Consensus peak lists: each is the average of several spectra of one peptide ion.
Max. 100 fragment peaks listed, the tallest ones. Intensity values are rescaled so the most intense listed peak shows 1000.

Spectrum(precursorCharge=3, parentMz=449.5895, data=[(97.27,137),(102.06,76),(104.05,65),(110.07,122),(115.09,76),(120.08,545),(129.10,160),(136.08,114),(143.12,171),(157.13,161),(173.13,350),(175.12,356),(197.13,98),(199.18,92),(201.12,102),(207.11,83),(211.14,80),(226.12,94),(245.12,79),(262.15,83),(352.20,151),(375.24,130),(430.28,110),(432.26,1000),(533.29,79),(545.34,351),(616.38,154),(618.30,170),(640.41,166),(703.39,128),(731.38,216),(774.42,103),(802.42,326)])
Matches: {"GFREAGLALGLSR": 0.99}
Modified residues: none; Theoretical neutral mass: 1345.7466 Da; Matched intensity: 68%; Bonds covered: 7 of 12; From protein: Glutamine transport system permease protein GlnP (glnP, P0AEQ6); Position in protein: 119-131; Order not shown by the fragments: G1-G6
Assigned peaks: 432.26 is y4+; 120.08 is imm. F; 175.12 is y1+; 545.34 is y5+; 173.13 is internal LS-CO; 802.42 is b8+; 731.38 is b7+; 618.30 is b6+; 616.38 is y6+; 375.24 is y3+; 703.39 is a7+; 774.42 is a8+; 201.12 is internal LS; 262.15 is y2+; 245.12 is y2-NH3+; 102.06 is imm. E

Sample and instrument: The sample was prepared from Escherichia coli. Fragment ions were generated by HCD.